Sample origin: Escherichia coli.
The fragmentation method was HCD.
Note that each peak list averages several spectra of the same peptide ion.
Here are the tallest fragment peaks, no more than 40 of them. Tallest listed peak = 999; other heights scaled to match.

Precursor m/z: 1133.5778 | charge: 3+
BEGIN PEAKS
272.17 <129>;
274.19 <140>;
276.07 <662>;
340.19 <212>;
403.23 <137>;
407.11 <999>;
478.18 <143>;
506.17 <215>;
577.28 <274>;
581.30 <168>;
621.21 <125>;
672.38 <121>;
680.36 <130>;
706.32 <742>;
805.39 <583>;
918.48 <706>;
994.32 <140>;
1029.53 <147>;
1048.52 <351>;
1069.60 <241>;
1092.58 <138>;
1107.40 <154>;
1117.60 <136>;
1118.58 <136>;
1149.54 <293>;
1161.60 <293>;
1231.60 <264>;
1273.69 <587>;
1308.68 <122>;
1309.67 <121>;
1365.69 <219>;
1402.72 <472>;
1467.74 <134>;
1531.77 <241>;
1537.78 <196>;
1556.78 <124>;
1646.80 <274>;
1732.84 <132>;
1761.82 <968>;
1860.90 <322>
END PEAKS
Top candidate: GGYVLKDC[Carbamidomethyl]AGQPELIFIATGSEVELAVAAYEK (possible)
Ion assignments:
| m/z | ion |
|---|---|
| 581.30 | y5 |
| 680.36 | y6 |
| 1308.68 | y12 |
| 1365.69 | y13 |
| 1537.78 | y15 |
| 1149.54 | b11 |
| 1309.67 | y12 M+1 |